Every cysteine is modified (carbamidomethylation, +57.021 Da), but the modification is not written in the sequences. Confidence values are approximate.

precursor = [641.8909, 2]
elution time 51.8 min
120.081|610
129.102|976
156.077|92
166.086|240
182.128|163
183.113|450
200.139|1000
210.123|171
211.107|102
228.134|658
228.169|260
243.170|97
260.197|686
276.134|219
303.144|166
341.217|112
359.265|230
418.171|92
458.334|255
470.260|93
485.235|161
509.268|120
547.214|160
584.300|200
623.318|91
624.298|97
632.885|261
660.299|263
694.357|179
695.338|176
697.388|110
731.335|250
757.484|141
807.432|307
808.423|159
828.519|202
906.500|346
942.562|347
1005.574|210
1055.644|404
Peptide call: QVLNADAIVVKL 99%
Mods: none | Chemical formula: C58H103N15O17 | Calculated monoisotopic mass: 1281.7656 Da | Matched intensity: 61% | Backbone bonds with an ion: 7 of 11 | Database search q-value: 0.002 | Source protein: Staphylococcal nuclease domain-containing protein 1 (SND1, Q7KZF4) | Measured neutral mass: 1281.767 Da | Cleavage: one end was not made by the enzyme | Residues whose order the peaks leave open: Q1-V2, D6-I8, K11-L12
Fragment assignments: 260.197 y2; 359.265 y3; 458.334 y4; 757.484 y7; 828.519 y8; 942.562 y9; 1055.644 y10; 228.134 b2; 341.217 b3; 243.170 y2-NH3; 210.123 b2-H2O; 211.107 b2-NH3; 509.268 b5-NH3; 623.318 b6-H2O; 624.298 b6-NH3; 694.357 b7-H2O; 695.338 b7-NH3; 807.432 b8-H2O; 808.423 b8-NH3; 906.500 b9-H2O; 1005.574 b10-H2O; 200.139 a2; 632.885 parent-H2O^2+; 228.169 internal-VK

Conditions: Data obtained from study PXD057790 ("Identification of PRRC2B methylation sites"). The sample was obtained from Homo sapiens. The study asks whether arginines in the RG-rich regions of the human RNA-binding protein PRRC2B are methylated. HA-tagged PRRC2B was immunoprecipitated from transfected HEK 293T cells, digested with chymotrypsin and analysed by LC-MS/MS to map methylated arginines. Sample conditions: strain: HEK 293T; extract: chymotrypsin digest. For digestion, chymotrypsin was used. The fragmentation method was HCD, and the measurements were made on Q Exactive.